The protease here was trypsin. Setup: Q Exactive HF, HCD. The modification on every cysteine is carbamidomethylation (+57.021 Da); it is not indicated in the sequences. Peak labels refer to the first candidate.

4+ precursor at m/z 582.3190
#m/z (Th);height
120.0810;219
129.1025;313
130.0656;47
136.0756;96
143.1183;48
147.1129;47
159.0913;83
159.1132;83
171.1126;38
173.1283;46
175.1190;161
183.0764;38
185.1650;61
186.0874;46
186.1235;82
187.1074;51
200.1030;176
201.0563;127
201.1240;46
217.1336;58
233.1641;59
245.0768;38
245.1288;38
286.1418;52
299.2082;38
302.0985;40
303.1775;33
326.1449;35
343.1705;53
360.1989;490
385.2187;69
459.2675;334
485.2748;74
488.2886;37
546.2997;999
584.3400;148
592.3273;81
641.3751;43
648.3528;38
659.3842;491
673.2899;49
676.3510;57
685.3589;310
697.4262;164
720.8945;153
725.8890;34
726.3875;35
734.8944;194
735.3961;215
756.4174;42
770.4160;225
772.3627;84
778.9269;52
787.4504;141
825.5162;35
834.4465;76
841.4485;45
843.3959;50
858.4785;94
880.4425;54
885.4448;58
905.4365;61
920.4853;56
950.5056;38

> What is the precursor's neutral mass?
2325.247 Da, where the mass equals 4 times (m/z − 1.00728).

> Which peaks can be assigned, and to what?
- y5, 546.2997
- y6, 659.3842
- y3, 360.1989
- y4, 459.2675
- b13++, 685.3589
- b15++, 770.4160
- b14++ iso1, 735.3961
- b14++, 734.8944
- internal-AQ, 200.1030
- b7, 697.4262
- y1, 175.1190
- b6, 584.3400
- y8, 858.4785
- internal-SV-CO, 159.1132
- imm W, 159.0913
- internal-GK, 186.1235
- b11++, 592.3273
- b16++, 834.4465
- b5, 485.2748
- y7-H2O++, 385.2187
- b13-H2O++, 676.3510
- y3-NH3, 343.1705
- internal-GEV, 286.1418
- internal-SV, 187.1074
- a2, 143.1183
- internal-GQ, 186.0874
- internal-LS, 201.1240
- internal-LS-CO, 173.1283
- y8-NH3, 841.4485
- y6-H2O, 641.3751
- internal-DEG, 302.0985
- b3, 299.2082
- b2, 171.1126
- internal-DE, 245.0768
- b8, 825.5162
- b14-NH3++, 726.3875
- b14-H2O++, 725.8890
- y2, 303.1775

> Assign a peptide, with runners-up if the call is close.
IGKGEVIKGWDEGVAQLSVGQR (0.99)

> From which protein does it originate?
peptidylprolyl isomerase (GEV33_013567, A0A8J6H6X2), residues 51 to 72.

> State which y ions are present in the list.
y1, y2, y3, y4, y5, y6 and y8.

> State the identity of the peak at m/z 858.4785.
You are looking at y8 at m/z 858.4785, which corresponds to the last 8 residues (AQLSVGQR), charge 1+.

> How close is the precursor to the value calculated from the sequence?
+1.2 ppm, based on a calculated m/z of 582.3183.